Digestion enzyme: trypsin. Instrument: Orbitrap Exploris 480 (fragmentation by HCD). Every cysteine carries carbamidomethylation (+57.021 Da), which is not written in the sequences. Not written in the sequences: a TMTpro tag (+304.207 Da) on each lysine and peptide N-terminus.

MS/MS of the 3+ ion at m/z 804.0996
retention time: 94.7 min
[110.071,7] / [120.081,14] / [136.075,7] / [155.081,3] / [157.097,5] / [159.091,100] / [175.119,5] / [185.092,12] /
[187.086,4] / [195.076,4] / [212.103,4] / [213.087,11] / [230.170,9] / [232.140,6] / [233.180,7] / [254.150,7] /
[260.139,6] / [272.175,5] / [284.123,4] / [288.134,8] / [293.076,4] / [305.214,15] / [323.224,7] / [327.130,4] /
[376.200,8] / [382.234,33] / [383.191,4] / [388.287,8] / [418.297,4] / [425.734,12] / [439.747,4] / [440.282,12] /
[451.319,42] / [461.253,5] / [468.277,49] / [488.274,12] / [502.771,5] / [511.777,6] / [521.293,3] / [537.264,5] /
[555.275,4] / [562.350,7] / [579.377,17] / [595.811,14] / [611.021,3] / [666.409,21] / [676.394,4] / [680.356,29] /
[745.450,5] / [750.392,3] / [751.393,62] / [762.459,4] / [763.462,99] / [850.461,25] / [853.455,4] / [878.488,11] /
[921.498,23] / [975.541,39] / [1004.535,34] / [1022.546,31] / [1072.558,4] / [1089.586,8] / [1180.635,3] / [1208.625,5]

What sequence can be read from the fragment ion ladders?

The precursor ion at m/z 804.0996 carries charge 3+, so its neutral mass is 2409.277 Da.

y series, C-terminal end first, starting from the mass of water plus a proton (19.018):
y1 451.319: +432.301 = K(+304.21)
y2 579.377: +128.058 = Q
y3 666.409: +87.032 = S
y4 763.462: +97.053 = P
y5 878.488: +115.026 = D
y6 975.541: +97.053 = P
y7 1089.586: +114.045 = N
Spacing between the final y ion and MH+: 1320.70 = residues not identified by this step

Series: b; read from: N-terminus; start: a proton (1.007):
b1 468.277: +467.270 = Y with the terminal +304.21
b3 680.356: +212.079 = a gap that may be D + P (this step gives no order)
b4 751.393: +71.037 = A
b5 850.461: +99.068 = V
b6 921.498: +71.037 = A
b7 1022.546: +101.048 = T
b8 1208.625: +186.079 = W

The complement of y 1089.586 lies 113.08 from b 1208.625: L/I

These steps get as far as Y(212.079 Da)AVATWLNPDPSQK, leaving the gaps open. L stands for leucine or isoleucine, which have the same mass.

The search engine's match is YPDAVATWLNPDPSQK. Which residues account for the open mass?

PD weighs 212.080, for the gap of 212.079.
The peptide's calculated mass is 2409.283 Da.

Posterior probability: 0.99
Interpreted peaks: imm. Y (136.075), internal PS-28 (157.097), imm. W (159.091), internal PS (185.092), internal NP (212.103), internal PD (213.087), internal TW-28 (260.139), internal PDA (284.123), internal TW (288.134), intact tag (305.214), internal NPD (327.130), y4(2+) (382.234), internal PDAV (383.191), y5(2+) (439.747), a1 (440.282), y1 (451.319), b1 (468.277), y6(2+) (488.274), internal PDAVAT (555.275), y2-17 (562.350), y2 (579.377), y3 (666.409), b3 (680.356), y4-18 (745.450), b4 (751.393), y4 (763.462), b5 (850.461), y5 (878.488), b6 (921.498), y6 (975.541), b7-18 (1004.535), b7 (1022.546), y7-17 (1072.558), y7 (1089.586), a8 (1180.635), b8 (1208.625)